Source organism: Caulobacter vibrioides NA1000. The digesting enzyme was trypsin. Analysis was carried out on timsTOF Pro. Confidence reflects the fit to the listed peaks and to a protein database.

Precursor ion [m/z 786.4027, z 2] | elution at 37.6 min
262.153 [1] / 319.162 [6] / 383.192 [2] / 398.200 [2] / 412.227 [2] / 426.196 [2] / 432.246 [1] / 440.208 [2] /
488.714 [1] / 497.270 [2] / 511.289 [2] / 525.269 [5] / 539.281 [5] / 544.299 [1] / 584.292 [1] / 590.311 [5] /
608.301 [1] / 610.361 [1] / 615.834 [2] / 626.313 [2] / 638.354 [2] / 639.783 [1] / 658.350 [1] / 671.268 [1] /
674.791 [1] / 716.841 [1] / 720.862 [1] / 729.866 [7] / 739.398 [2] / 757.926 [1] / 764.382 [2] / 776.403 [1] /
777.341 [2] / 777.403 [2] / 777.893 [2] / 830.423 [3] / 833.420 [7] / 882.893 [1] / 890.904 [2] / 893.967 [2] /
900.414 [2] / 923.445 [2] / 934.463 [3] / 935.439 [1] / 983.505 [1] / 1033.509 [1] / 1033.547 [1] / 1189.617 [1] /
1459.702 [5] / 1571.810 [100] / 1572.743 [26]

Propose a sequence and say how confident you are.
#1 IPGDGVVTGWGTIN(+0.98)GK	95%

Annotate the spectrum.
319.162: y3 | 432.246: y4 | 590.311: y6 | 776.403: y7 | 833.420: y8 | 934.463: y9 | 1033.547: y10 | 1189.617: y12 | 729.866: y15++ | 383.192: b4 | 440.208: b5 | 539.281: b6 | 638.354: b7 | 739.398: b8 | 720.862: y15-H2O++ | 511.289: a6 | 610.361: a7 | 777.403: p-H2O++ | 777.893: p-NH3++ | 1571.810: p | 426.196: int PGDGV | 525.269: int PGDGVV

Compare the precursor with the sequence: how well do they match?
With a calculated m/z of 786.4068, the error comes to -5.3 ppm.